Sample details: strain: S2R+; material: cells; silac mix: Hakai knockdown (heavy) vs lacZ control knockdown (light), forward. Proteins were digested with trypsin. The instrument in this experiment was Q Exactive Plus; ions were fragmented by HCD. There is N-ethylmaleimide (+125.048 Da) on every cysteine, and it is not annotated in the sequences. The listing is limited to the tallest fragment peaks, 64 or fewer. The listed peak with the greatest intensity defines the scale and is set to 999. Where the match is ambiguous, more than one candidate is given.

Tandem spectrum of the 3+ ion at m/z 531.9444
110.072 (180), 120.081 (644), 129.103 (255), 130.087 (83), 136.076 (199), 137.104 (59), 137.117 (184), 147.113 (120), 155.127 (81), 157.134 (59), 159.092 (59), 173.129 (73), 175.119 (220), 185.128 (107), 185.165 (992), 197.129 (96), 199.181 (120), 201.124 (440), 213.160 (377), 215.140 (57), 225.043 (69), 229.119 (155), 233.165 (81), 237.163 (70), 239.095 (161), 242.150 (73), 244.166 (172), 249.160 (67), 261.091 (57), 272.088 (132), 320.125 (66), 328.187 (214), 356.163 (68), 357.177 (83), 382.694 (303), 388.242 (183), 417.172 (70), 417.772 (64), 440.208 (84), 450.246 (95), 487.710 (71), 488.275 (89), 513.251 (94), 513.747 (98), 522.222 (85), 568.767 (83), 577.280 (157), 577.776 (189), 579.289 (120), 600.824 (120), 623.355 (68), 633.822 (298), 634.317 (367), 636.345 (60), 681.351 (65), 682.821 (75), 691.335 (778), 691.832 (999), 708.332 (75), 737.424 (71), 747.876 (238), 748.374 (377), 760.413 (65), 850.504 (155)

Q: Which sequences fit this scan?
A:
- VLDIQFNFNDGRR - 0.99

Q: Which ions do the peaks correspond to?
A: 120.081 [F immonium]; 175.119 [y_1]; 185.165 [a_2]; 201.124 [int. LD-CO]; 213.160 [b_2]; 229.119 [int. LD]; 242.150 [int. IQ]; 328.187 [b_3]; 357.177 [int. DIQ]; 382.694 [y_6++]; 388.242 [y_3]; 513.251 [y_8++]; 568.767 [y_9-NH3++]; 577.280 [y_9++]; 577.776 [y_9++ M+1]; 633.822 [y_10++]; 634.317 [y_10++ M+1]; 682.821 [y_11-NH3++]; 691.335 [y_11++]; 691.832 [y_11++ M+1]; 747.876 [y_12++]; 748.374 [y_12++ M+1]